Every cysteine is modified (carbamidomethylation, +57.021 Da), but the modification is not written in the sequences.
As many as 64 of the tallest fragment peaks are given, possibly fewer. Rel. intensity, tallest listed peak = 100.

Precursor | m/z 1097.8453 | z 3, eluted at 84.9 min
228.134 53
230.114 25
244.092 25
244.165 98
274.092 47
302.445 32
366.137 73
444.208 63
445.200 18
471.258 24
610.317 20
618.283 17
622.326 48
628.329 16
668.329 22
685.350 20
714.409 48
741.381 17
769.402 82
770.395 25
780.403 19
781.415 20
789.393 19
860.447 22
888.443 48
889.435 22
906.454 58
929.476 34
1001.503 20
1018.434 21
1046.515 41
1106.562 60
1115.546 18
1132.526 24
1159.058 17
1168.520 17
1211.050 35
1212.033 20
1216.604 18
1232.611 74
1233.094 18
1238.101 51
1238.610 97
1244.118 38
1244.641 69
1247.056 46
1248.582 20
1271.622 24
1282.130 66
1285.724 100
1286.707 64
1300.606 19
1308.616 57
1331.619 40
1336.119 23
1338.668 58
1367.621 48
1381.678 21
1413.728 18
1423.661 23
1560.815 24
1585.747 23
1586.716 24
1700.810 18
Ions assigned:
622.33: y(5)+
769.40: y(6)+
906.45: y(7)+
1106.56: y(9)+
1308.62: y(11)+
1423.66: y(12)+
1586.72: y(13)+
1018.43: y(17)++
1247.06: y(22)++
1367.62: y(25)++
228.13: b(2)+
444.21: b(4)+
628.33: b(6)+
685.35: b(7)+
888.44: y(7)-H2O+
889.44: y(7)-NH3+
610.32: b(6)-H2O+
668.33: b(7)-NH3+
781.42: b(8)-NH3+
1238.61: b(13)-NH3+
230.11: ASA internal
Leading candidate: LNTDIAGLASAIDM[+15.9949]STNYN[+0.9840]SDSLHFSNVFR at M+1
ID confidence: 0.85
Alternative assignments: something else, 0.15
PTMs: oxidation on M14 and deamidation on N19; Formula: C141H216N38O51S; Calculated monoisotopic mass: 3289.5197 Da; Bond coverage: 14 of 29; Precursor neutral mass: 3290.514 Da (M+1 peak); Residues whose order the peaks leave open: L1-N2, T3-D4, A9-D13, M14-N17, S20-D21, S22-L23, S26-R30

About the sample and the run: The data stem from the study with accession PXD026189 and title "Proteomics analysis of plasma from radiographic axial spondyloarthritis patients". The sample was prepared from Homo sapiens. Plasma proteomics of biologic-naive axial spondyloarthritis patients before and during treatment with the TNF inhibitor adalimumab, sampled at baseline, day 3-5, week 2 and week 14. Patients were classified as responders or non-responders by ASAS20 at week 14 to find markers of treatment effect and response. Plasma depleted of six abundant proteins (Hu6 affinity cartridge), short SDS-PAGE migration, single band excised, trypsin digestion, label-free LC-MS/MS on Q Exactive HF. Experimental condition: material: depleted plasma; treatment: adalimumab; clinical group: axial spondyloarthritis, non-responder. Enzyme: trypsin. Instrument of acquisition: Q Exactive HF.